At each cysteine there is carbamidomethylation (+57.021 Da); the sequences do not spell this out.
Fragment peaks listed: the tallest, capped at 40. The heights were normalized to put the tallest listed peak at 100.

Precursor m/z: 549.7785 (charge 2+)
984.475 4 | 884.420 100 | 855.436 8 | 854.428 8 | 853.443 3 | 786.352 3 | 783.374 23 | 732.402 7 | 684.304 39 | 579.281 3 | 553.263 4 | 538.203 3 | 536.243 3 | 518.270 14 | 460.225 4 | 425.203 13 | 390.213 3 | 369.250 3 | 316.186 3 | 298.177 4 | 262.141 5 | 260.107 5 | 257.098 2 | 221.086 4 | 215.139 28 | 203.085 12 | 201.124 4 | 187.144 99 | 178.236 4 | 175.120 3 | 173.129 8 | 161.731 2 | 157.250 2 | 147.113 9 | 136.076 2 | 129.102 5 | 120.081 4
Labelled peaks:
129.102,y1-18
136.076,imm(Y)
147.113,y1
173.129,TV-28 internal
187.144,a2
201.124,TV internal
215.139,b2
260.107,MQ internal
262.141,y2
298.177,b3-18
316.186,b3
425.203,y3
460.225,TVMQ internal
536.243,y4-17
553.263,y4
684.304,y5
783.374,y6
884.420,y7
Proposed peptide: TLTVMQYDK (prob. 99%)
Monoisotopic mass: 1097.5427 Da | Cleavages seen: 7 of 8 | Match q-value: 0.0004

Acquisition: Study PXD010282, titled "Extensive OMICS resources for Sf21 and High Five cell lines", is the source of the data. The study's record names Spodoptera frugiperda and Trichoplusia ni. Cleavage enzyme: trypsin. The peak lists were processed by MaxQuant, which moves fragments of known charge to their 1+ m/z.